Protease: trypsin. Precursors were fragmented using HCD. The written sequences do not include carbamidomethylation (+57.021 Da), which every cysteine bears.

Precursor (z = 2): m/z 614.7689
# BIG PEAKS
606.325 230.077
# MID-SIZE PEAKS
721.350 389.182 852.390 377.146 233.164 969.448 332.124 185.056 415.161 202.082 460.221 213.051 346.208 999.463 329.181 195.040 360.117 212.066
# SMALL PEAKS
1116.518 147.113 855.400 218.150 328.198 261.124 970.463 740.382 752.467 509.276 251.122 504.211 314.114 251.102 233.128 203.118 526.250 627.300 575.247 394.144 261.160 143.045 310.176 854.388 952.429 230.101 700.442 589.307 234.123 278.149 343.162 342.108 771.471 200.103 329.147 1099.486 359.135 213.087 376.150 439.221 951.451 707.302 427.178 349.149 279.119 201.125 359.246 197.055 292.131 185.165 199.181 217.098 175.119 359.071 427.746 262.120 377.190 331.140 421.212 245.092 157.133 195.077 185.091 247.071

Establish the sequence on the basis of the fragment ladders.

Taking the precursor at m/z 614.7689 with its charge of 2+, we get a neutral mass of 1227.523 Da.

Reading from the C-terminal end, the y series starts at water plus a proton (19.018):
y1 147.113: +128.095 = K
y2 218.150: +71.037 = A
y3 346.208: +128.058 = Q
y4 509.276: +163.068 = Y
y5 606.325: +97.049 = P
y6 721.350: +115.025 = D
y7 852.390: +131.040 = M
y8 999.463: +147.073 = F
MH+ - last y ion: 229.07 = a gap that fits D + N (order open)

The b series is read from the N-terminus and starts from a proton (1.007):
b2 230.077: +229.070 = a gap that fits D + N (order open)
b3 377.146: +147.069 = F

These singly charged ions give only part of the sequence: (229.070 Da)FMDPYQAK.

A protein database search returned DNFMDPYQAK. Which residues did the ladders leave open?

229.070: DN, 229.070 by calculation
The peptide's calculated mass is 1227.523 Da.

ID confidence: firm, 99%
Annotation: 606.325 y5, 230.077 b2, 721.350 y6, 389.182 int. PYQ, 852.390 y7, 377.146 b3, 202.082 a2, 460.221 int. PYQA, 213.051 b2-NH3, 346.208 y3, 999.463 y8, 329.181 y3-NH3, 360.117 b3-NH3, 212.066 b2-H2O, 147.113 y1, 218.150 y2, 328.198 y3-H2O, 261.124 int. PY, 509.276 y4, 251.122 int. FM-CO, 504.211 int. DPYQ, 233.128 int. PY-CO, 394.144 int. FMD, 234.123 int. NF-CO, 200.103 int. QA, 359.135 b3-H2O, 213.087 int. DP, 376.150 int. DPY, 349.149 a3, 279.119 int. FM, 201.125 y2-NH3, 292.131 int. YQ, 262.120 int. NF, 185.091 int. DP-CO